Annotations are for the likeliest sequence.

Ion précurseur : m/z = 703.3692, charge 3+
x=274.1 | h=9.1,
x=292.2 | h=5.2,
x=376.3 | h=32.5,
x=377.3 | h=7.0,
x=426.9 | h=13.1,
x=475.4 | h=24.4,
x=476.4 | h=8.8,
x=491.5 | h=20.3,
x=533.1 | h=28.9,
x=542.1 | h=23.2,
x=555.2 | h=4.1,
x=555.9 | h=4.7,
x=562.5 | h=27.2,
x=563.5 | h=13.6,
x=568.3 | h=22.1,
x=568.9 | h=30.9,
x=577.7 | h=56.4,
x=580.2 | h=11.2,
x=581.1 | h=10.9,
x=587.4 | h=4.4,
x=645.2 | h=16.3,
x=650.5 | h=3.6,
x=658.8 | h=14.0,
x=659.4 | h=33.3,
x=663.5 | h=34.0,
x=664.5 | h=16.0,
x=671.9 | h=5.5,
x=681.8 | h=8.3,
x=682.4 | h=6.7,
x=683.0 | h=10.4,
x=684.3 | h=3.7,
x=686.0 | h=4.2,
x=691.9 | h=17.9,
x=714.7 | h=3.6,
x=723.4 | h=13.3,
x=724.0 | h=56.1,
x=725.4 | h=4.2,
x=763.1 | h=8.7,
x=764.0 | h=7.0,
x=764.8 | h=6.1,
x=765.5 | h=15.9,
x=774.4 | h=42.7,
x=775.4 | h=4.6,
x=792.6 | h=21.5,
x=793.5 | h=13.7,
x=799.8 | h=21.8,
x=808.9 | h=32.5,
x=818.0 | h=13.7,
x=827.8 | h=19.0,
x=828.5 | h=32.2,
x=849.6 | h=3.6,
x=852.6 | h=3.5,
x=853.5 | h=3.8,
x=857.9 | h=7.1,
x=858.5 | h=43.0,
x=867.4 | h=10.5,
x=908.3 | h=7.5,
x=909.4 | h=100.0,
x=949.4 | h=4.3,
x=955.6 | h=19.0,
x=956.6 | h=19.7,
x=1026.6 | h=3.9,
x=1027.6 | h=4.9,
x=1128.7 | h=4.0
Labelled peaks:
m/z 376.3: y1 +K(tmt)
m/z 475.4: y2 +V
m/z 562.5: y3 +S
m/z 663.5: y4 +T
m/z 792.6: y5 +E
m/z 955.6: y6 +Y
m/z 1026.6: y7 +A
m/z 587.4: b3 +(tmt)-EVE
m/z 852.6: b5 +HQ
m/z 426.9: b5²⁺
m/z 491.5: b6²⁺ +E
m/z 542.1: b7²⁺ +T
m/z 577.7: b8²⁺ +A
m/z 658.8: b9²⁺ +Y
m/z 723.4: b10²⁺ +E
m/z 377.3: y1 M+1
m/z 476.4: y2 M+1
m/z 563.5: y3 M+1
m/z 664.5: y4 M+1
m/z 793.5: y5 M+1
ID: (tmt)-EVEHQETAYETSVK(tmt), confident, 99%
PTMs: a TMT 6/10/11-plex tag on the N-terminus and a TMT 6/10/11-plex tag on K14 | Elemental formula: C86[13C]8H148N20[15N]2O32 | Calculated monoisotopic mass: 2107.0839 Da | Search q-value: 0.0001 | Taxon: Homo sapiens | Stretches of unproven order: E1-E3, H4-Q5

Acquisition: Species of origin: Homo sapiens. Experimental condition: run type: fraction series; strain: Jurkat; material: cells; health: T-cell acute lymphoblastic leukemia cell line; time: 4 hours; tmt channels: vehicle (DMSO) x3, ALV1 1 µM, ALV2 1 µM; fraction: 14. The enzyme used for digestion was trypsin. The instrument in this experiment was Orbitrap Fusion Lumos; ions were fragmented by CID. Fragment m/z values are accurate only to about 0.5.